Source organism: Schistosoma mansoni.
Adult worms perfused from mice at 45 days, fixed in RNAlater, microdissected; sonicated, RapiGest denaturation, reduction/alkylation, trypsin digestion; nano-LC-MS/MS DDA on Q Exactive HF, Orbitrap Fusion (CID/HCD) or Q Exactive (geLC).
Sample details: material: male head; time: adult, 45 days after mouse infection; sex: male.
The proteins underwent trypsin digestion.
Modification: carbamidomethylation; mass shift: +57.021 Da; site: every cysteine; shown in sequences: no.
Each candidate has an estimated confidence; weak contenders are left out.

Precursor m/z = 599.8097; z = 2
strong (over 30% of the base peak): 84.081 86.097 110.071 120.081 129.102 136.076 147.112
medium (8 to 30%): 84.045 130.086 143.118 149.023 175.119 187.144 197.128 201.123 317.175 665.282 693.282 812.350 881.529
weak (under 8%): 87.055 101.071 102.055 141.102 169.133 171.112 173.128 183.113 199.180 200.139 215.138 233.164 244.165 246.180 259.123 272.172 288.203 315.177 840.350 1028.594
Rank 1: [Gln->pyro-Glu]-QLTDDHFIVK - probable, 90%
PTMs: cyclisation to pyroglutamate on the N-terminus; Molecular formula: C55H83N13O17; Calculated mass: 1197.6030 Da; Precursor error: +1.5 ppm; Neutral mass: 1197.605 Da; Residues the ladder does not order: Q1-H6
Peak identities:
ion	m/z
a1	84.045
immonium K-NH3	84.081
immonium L/I	86.097
immonium Q	101.071
immonium H	110.071
immonium F	120.081
y1-H2O	129.102
y1-NH3	130.086
y1	147.112
int. LT-CO	187.144
a2	197.128
int. LT	215.138
y2	246.180
b6	693.282
b7	840.350